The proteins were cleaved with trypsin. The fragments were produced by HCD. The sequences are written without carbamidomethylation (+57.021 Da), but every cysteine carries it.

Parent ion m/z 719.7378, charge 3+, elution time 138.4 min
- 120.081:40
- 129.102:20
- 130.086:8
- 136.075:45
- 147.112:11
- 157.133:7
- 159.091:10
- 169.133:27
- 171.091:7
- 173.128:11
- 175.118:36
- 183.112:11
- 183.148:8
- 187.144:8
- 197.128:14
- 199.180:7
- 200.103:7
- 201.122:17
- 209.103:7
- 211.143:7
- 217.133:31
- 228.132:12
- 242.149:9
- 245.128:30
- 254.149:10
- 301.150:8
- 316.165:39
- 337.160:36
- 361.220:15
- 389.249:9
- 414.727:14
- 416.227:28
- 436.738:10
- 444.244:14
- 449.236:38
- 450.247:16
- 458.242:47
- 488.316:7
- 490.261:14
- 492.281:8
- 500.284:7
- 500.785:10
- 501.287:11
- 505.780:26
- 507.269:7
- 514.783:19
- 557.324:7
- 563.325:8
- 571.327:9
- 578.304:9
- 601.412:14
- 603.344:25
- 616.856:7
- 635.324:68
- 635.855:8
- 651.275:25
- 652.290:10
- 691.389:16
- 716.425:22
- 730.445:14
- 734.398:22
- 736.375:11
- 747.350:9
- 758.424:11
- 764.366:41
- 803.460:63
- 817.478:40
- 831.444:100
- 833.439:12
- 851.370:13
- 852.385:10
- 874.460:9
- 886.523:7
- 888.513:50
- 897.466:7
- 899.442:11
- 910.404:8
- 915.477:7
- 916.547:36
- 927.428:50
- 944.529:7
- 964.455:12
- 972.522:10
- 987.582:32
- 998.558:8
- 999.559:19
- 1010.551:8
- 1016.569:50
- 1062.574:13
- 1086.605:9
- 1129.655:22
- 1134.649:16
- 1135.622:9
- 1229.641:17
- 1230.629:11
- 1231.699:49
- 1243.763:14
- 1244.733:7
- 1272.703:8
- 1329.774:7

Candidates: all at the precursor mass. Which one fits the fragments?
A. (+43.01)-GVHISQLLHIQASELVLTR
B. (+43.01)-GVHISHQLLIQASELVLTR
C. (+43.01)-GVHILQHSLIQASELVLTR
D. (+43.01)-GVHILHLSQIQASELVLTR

C: (+43.01)-GVHILQHSLIQASELVLTR.

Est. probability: 99%
Fragment assignments: 888.51 (y8) | 1016.57 (y9) | 458.24 (b8++) | 817.48 (y7) | 449.24 (b8-H2O++) | 337.16 (b3) | 175.12 (y1) | 505.78 (b9-H2O++) | 1129.66 (y10) | 999.56 (y9-NH3) | 514.78 (b9++) | 450.25 (b4) | 691.39 (b6) | 414.73 (b7++) | 730.45 (y6) | 389.25 (y3) | 571.33 (b10++) | 998.56 (y9-H2O) | 1010.55 (b9-H2O) | 563.33 (b5) | 488.32 (y4) | 1329.77 (y12) | 915.48 (b8) | 200.10 (b2) | 500.28 (y9-NH3++) | 897.47 (b8-H2O)